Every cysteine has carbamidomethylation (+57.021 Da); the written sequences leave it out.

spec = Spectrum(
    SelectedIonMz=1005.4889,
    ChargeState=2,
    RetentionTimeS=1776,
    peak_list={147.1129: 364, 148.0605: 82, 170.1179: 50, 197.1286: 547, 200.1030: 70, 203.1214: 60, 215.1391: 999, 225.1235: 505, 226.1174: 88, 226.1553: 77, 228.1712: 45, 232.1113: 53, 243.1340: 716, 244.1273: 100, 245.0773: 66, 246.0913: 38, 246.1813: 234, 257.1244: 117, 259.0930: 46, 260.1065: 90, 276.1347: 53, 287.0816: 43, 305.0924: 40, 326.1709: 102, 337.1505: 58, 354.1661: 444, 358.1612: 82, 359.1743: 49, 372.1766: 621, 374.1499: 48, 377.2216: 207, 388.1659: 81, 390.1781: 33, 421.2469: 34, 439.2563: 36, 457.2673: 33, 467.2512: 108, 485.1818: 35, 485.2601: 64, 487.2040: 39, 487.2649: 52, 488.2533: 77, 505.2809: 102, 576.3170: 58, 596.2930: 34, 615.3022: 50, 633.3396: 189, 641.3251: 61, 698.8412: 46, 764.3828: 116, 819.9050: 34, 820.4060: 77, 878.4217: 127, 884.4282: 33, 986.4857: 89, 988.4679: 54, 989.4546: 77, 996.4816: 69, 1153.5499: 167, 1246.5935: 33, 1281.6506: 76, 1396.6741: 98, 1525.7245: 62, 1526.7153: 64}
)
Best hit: EIELEDKFQNMGAQMVK (99%)
Formula: C86H140N22O29S2
Mass error: +1.7 ppm
Source protein: Chaperonin GroEL (groL, A0ABD4KMS5)
Order not fixed by the main ion series: E1-I2, F8-Q9
Fragment ions: 147.1129 y1, 200.1030 int. AQ, 215.1391 a2, 225.1235 b2-H2O, 228.1712 y2-H2O, 232.1113 int. QM-CO, 243.1340 b2, 244.1273 int. DK, 245.0773 int. ED, 246.0913 int. NM, 246.1813 y2, 257.1244 int. GAQ, 260.1065 int. QM, 276.1347 int. FQ, 354.1661 b3-H2O, 358.1612 int. LED, 359.1743 int. QMV, 372.1766 b3, 374.1499 int. QNM, 377.2216 y3, 388.1659 int. MGAQ, 390.1781 int. FQN, 457.2673 a4, 467.2512 b4-H2O, 485.2601 b4, 487.2040 int. ELED, 488.2533 y4-NH3, 505.2809 y4, 576.3170 y5, 596.2930 b5-H2O, 633.3396 y6, 641.3251 y11(2+), 698.8412 y12(2+), 764.3828 y7, 819.9050 y14(2+), 878.4217 y8, 884.4282 y15(2+), 986.4857 b8-H2O, 989.4546 y9-NH3, 996.4816 p-H2O(2+), 1153.5499 y10, 1246.5935 b10, 1281.6506 y11, 1396.6741 y12, 1525.7245 y13, 1526.7153 y13 isotope

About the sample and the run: The biological material was derived from Vibrio anguillarum. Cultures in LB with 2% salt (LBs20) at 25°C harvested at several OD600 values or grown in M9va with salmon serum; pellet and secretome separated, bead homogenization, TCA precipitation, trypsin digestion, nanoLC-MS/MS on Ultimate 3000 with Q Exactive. Protein digestion was performed with trypsin. Precursors were fragmented using HCD; instrument: Q Exactive.